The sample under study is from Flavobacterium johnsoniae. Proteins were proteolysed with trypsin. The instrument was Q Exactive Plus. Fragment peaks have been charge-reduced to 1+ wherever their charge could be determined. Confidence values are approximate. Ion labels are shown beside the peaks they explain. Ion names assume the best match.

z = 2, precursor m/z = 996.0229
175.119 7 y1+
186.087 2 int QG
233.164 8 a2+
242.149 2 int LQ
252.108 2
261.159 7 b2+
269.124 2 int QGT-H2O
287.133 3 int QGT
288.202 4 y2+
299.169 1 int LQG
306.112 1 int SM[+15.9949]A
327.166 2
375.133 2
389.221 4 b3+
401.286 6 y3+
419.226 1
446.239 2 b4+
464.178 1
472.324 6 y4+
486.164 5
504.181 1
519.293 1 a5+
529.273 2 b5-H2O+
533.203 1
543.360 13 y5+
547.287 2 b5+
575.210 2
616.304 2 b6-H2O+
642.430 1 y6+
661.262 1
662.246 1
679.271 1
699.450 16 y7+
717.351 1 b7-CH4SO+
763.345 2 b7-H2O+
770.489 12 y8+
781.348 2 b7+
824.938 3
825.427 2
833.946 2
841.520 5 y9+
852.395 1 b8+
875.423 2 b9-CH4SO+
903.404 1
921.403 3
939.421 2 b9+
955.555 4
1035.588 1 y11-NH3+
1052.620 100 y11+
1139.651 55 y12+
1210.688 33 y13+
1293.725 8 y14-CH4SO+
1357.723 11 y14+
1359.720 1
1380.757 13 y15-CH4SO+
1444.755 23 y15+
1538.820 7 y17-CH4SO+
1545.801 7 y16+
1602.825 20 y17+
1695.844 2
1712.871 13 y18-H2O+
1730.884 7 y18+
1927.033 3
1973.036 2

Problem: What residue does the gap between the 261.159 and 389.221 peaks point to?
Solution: With a residue mass of 128.059, glutamine (Q) matches the gap of 128.062.

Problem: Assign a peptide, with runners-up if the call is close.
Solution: FLQGTSM[+15.9949]ASPNAAGVAALIR (99%)